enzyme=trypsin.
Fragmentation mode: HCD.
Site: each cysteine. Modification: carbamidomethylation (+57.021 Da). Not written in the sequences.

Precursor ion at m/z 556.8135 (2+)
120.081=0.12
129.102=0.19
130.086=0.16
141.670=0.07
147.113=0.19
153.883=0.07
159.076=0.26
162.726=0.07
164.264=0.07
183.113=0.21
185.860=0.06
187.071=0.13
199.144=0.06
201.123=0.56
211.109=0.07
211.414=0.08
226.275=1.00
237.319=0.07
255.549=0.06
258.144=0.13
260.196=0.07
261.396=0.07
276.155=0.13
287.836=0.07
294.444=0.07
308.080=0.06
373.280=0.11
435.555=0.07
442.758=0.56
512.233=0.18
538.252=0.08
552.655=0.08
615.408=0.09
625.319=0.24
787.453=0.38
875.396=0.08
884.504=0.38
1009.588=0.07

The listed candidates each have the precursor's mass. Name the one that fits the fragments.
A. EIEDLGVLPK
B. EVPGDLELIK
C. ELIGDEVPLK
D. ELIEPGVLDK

Answer: B (EVPGDLELIK).

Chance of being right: 0.99
Assigned peaks:
129.102: y1-H2O
130.086: y1-NH3
147.113: y1
201.123: a2
211.109: b2-H2O
260.196: y2
373.280: y3
442.758: y8²⁺
512.233: internal PGDLE
615.408: y5
625.319: internal PGDLEL
787.453: y7
884.504: y8